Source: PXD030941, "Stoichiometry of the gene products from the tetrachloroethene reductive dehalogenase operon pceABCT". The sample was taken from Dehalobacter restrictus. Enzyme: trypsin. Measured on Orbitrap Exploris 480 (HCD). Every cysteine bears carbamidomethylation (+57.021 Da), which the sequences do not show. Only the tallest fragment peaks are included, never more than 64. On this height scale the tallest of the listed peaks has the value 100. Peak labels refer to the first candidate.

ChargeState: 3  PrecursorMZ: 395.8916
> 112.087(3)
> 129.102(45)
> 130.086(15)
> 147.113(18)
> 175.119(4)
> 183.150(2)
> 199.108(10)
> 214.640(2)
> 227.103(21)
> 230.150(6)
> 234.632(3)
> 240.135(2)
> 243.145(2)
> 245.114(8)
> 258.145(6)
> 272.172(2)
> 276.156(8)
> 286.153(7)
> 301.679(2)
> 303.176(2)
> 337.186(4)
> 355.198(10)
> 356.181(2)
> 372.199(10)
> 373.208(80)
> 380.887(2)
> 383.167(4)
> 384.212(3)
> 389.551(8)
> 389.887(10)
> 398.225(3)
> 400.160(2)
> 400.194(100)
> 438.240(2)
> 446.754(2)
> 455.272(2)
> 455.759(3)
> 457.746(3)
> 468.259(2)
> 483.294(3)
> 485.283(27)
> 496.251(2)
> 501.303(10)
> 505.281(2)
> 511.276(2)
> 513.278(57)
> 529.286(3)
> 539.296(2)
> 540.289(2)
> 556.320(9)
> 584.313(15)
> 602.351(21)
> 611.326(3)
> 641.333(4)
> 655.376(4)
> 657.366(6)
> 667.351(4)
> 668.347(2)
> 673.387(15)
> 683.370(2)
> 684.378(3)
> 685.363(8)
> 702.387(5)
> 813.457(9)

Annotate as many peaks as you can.
b3 at 400.194, y3 at 373.208, b4 at 513.278, y1-H2O at 129.102, a4 at 485.283, internal PE at 227.103, y5 at 602.351, y1 at 147.113, b5 at 584.313, y1-NH3 at 130.086, y6 at 673.387, y3-H2O at 355.198, a3 at 372.199, prec-H2O^3+ at 389.887, y4 at 501.303, internal PE-CO at 199.108, b7 at 813.457, a5 at 556.320, b6 at 685.363, y2 at 276.156, b2 at 286.153, internal TK at 230.150, a6 at 657.366, y2-H2O at 258.145, y6-H2O at 655.376, b6-H2O at 667.351, b3-NH3 at 383.167, y4-H2O at 483.294, b7-H2O^2+ at 398.225, imm R-NH3 at 112.087, b8^2+ at 455.759, b9-H2O^2+ at 511.276, y3-NH3 at 356.181, y5^2+ at 301.679, b8-H2O^2+ at 446.754, b4-NH3 at 496.251

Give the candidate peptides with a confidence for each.
RENLATKPEK - firm

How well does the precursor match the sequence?
That is an error of +1.4 ppm, since the calculated m/z is 395.8911.

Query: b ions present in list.
b2, b3, b4, b5, b6, b7 and b8.

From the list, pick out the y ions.
y1, y2, y3, y4, y5 and y6.